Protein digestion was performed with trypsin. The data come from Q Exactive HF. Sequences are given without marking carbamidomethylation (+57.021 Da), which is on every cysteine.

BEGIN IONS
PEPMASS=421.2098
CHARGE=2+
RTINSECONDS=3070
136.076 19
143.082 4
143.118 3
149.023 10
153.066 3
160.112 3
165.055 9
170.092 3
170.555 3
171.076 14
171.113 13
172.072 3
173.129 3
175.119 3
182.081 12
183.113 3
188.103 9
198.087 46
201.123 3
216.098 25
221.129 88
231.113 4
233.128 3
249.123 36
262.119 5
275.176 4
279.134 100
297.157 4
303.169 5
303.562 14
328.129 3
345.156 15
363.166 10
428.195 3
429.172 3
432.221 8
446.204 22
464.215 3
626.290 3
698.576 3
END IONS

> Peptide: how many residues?
Residues: 7.

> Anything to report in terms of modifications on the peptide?
No.

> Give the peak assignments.
182.081 → y1 +Y
279.134 → y2 +P
249.123 → b2 +TF
363.166 → b3 +N
464.215 → b4 +T
231.113 → b2-H2O
345.156 → b3-H2O
446.204 → b4-H2O
221.129 → a2
173.129 → int. TV-CO
183.113 → int. TV-H2O
188.103 → int. NT-CO
198.087 → int. NT-H2O
201.123 → int. TV
216.098 → int. NT
262.119 → int. FN
136.076 → immonium Y

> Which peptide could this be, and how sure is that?
TFNTVPY
Posterior probability: 98%